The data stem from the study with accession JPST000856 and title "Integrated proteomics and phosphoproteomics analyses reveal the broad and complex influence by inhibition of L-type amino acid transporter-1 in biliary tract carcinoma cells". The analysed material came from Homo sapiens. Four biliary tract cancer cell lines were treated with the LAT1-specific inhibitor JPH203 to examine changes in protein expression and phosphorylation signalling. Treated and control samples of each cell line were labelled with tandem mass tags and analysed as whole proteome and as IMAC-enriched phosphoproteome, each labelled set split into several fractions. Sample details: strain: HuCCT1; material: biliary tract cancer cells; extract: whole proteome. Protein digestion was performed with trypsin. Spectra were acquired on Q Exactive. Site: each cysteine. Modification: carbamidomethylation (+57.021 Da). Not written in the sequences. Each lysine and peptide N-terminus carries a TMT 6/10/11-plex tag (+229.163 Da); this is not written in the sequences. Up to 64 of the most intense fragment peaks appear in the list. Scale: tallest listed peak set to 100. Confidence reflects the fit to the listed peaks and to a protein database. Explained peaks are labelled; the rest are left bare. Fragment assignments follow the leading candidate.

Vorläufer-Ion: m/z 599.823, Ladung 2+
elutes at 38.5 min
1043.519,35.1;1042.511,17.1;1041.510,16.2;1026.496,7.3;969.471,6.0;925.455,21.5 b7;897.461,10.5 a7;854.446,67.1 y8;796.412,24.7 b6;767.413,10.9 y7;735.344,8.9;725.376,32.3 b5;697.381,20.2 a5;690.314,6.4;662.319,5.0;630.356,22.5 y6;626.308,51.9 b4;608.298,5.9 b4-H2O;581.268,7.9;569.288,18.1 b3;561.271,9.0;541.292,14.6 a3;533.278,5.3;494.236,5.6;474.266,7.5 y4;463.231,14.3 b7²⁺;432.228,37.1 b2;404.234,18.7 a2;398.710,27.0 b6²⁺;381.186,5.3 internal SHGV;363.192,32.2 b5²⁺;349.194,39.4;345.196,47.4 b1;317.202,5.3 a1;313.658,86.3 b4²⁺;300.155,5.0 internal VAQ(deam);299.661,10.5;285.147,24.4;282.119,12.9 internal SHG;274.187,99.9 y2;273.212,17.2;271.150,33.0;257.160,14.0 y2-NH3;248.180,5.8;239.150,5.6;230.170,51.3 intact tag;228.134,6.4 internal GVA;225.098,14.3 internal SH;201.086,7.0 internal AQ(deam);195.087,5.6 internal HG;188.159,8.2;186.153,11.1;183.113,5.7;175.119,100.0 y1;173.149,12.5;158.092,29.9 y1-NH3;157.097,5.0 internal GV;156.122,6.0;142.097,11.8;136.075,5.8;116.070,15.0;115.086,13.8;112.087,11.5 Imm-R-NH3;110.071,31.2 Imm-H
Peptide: DSHGVAQ(deam)VR (prob. 99%)
Calculated mass: 1197.6305 Da | Explained intensity: 73% | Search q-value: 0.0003 | From protein: Small ribosomal subunit protein uS15 (RPS13, P62277) | Precursor neutral mass: 1197.631 Da | Stretches of unproven order: none